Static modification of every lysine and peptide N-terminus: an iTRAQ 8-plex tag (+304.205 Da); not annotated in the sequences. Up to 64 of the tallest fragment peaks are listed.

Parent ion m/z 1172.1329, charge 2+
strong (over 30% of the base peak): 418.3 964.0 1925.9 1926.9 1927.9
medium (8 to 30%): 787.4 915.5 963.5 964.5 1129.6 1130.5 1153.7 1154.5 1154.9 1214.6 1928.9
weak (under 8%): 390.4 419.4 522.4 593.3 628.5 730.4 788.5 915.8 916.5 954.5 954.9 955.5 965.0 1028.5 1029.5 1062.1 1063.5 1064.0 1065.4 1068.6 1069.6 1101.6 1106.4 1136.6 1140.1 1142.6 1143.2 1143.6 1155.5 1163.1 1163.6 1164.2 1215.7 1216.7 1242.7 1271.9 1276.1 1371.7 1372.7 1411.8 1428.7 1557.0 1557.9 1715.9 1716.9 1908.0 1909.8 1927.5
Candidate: IPLSQEEITLQGHAFEAR
Confidence in the match: almost certain, 99%
PTMs: only the fixed ones
Elemental formula: C97[13C]7H167N28[15N]O32
Calculated mass: 2342.2537 Da
Precursor mass error: -1.1 ppm
Intensity explained: 64%
Cleavages seen: 11 of 17
Protein match: Methylcrotonoyl-CoA carboxylase subunit alpha, mitochondrial (MCCC1, Q96RQ3)
Protein positions: 368-385
Precursor neutral mass: 2342.251 Da
Residues whose order the peaks leave open: P2-L3, S4-E6, F15-R18
Labelled peaks: 522.4 -> y4 | 593.3 -> y5 | 730.4 -> y6 | 787.4 -> y7 | 915.5 -> y8 | 1028.5 -> y9 | 1129.6 -> y10 | 1242.7 -> y11 | 1371.7 -> y12 | 1715.9 -> y15 | 1925.9 -> y17 | 964.0 -> y17^2+ | 418.3 -> b1 | 628.5 -> b3 | 1101.6 -> b7 | 1214.6 -> b8 | 1428.7 -> b10 | 1557.0 -> b11 | 1908.0 -> y17-18 | 955.5 -> b6-17 | 1411.8 -> b10-17 | 390.4 -> a1 | 1163.1 -> parent-18^2+ | 419.4 -> b1 M+1 | 788.5 -> y7 M+1 | 1130.5 -> y10 M+1 | 1215.7 -> b8 M+1 | 1372.7 -> y12 M+1 | 1557.9 -> b11 M+1 | 1716.9 -> y15 M+1 | 1926.9 -> y17 M+1

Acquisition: Biological source: Homo sapiens. Streptavidin bead capture with biotinylated SST baits, acidic elution, TCEP reduction, 4-vinylpyridine alkylation, trypsin digestion, iTRAQ 8-plex labelling, pooled; C18 or high pH fractionation; nanoLC C18 on Orbitrap Fusion, SPS-MS3 (CID MS2, HCD MS3). Sample details: material: brain frontal lobe extract; clinical group: non-dementia postmortem; extract: streptavidin affinity capture eluate with biotinylated somatostatin peptide baits; mixed baits: SST28, SST14, SST14Δ7–10 control. The peptides result from digestion with trypsin. MS/MS on Orbitrap Fusion ETD, fragmentation by CID. The fragment scans are low resolution (about ±0.5 m/z).